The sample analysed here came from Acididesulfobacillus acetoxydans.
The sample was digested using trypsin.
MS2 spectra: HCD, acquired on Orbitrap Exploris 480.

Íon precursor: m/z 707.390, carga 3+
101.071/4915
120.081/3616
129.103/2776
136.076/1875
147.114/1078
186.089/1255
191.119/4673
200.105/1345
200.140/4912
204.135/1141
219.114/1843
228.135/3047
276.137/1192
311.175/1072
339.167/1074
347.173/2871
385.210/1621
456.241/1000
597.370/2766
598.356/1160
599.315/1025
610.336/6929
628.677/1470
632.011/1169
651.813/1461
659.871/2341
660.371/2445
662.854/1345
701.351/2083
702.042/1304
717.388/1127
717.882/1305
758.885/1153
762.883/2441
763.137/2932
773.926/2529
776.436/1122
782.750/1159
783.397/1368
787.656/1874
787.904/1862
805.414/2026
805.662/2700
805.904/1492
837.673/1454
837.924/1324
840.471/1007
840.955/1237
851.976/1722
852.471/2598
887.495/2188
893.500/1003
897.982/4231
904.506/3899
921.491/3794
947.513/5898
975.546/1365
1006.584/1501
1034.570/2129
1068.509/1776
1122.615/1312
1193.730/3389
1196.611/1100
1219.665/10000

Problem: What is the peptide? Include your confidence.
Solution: AFQAGVIDVPFAPSRFNVGK
How sure: confident, 99%

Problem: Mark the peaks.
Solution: y1+ +K = 147.114; y2+ +G = 204.135; y8+ = 904.506; y9+ +A = 975.546; y10+ +F = 1122.615; y11+ +P = 1219.665; y11++ = 610.336; y12++ +V = 659.871; y13++ +D = 717.388; y14++ +I = 773.926; y16++ +GV = 851.976; y17++ +A = 887.495; b2+ +AF = 219.114; b3+ +Q = 347.173; y1-H2O+ = 129.103; a2+ = 191.119; int AGV = 228.135; int GVID = 385.210; immonium Q = 101.071; immonium F = 120.081; y12++ M+1 = 660.371; y16++ M+1 = 852.471